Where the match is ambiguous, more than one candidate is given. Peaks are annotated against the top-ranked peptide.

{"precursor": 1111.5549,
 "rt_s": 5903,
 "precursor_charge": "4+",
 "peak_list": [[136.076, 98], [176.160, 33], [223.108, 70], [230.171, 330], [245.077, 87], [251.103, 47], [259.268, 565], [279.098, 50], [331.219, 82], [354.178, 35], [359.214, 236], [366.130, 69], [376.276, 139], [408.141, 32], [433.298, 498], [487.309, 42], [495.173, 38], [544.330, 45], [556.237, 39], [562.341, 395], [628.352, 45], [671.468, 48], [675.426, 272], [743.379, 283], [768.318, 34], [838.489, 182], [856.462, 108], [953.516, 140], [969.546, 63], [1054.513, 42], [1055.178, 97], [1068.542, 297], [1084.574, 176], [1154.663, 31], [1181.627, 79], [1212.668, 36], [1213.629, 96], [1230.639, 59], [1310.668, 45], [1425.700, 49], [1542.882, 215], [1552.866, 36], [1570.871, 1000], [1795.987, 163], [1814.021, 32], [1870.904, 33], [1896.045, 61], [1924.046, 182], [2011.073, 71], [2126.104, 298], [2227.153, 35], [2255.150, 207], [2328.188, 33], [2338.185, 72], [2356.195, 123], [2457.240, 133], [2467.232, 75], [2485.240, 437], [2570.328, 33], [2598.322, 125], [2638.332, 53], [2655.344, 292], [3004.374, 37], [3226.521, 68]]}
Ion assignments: 376.28 (y1 +K(+229.16)); 433.30 (y2 +G); 562.34 (y3 +E); 675.43 (y4 +L); 838.49 (y5 +Y); 953.52 (y6 +D); 1068.54 (y7 +D); 1181.63 (y8 +I); 1310.67 (y9 +E); 1425.70 (y10 +D); 359.21 (b1 +(+229.16)-E); 628.35 (b4 +PTA); 743.38 (b5 +D); 856.46 (b6 +L); 969.55 (b7 +L); 1084.57 (b8 +D); 1570.87 (b10 +EK(+229.16)); 1795.99 (b12 +PQ); 1924.05 (b13 +Q); 2011.07 (b14 +S); 2126.10 (b15 +D); 2255.15 (b16 +E); 2356.20 (b17 +T); 2485.24 (b18 +E); 2598.32 (b19 +L); 2655.34 (b20 +G); 544.33 (y3-H2O); 1552.87 (b10-H2O); 2338.19 (b17-H2O); 2467.23 (b18-H2O); 2638.33 (b20-NH3); 331.22 (a1); 1542.88 (a10); 1896.05 (a13); 2227.15 (a16); 2328.19 (a17); 2457.24 (a18); 2570.33 (a19); 223.11 (internal SY-CO); 245.08 (internal DE); 251.10 (internal SY); 279.10 (internal YD); 354.18 (internal PQQ); 366.13 (internal SYD); 408.14 (internal YDE); 487.31 (internal EK(+229.16)); 495.17 (internal SYDE); 556.24 (internal PQQSD); 136.08 (imm Y); 230.17 (intact tag)
Candidate: (+229.16)-EPTADLLDEK(+229.16)PQQSDETELGISYDEIDDYLEGK(+229.16)
How sure: 99%
Modified residues: a TMT 6/10/11-plex tag on the N-terminus, a TMT 6/10/11-plex tag on K10 and a TMT 6/10/11-plex tag on K33
Molecular formula: C185[13C]12H307N40[15N]3O72
Protein: NH(3)-dependent NAD(+) synthetase (nadE, P08164)
Protein positions: 207-239
Organism: Bacillus subtilis
Observed mass: 4442.190 Da
Residues whose order the peaks leave open: P2-A4, E9-K10, P11-Q12, I21-Y23

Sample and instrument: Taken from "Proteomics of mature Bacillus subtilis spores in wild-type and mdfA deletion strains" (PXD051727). The specimen is from Bacillus subtilis PY79. The sample: strain: PY79; material: mature spores; extract: high pH reversed-phase peptide fraction; fraction: 1. The peptides result from digestion with trypsin. Which instrument? Orbitrap Fusion.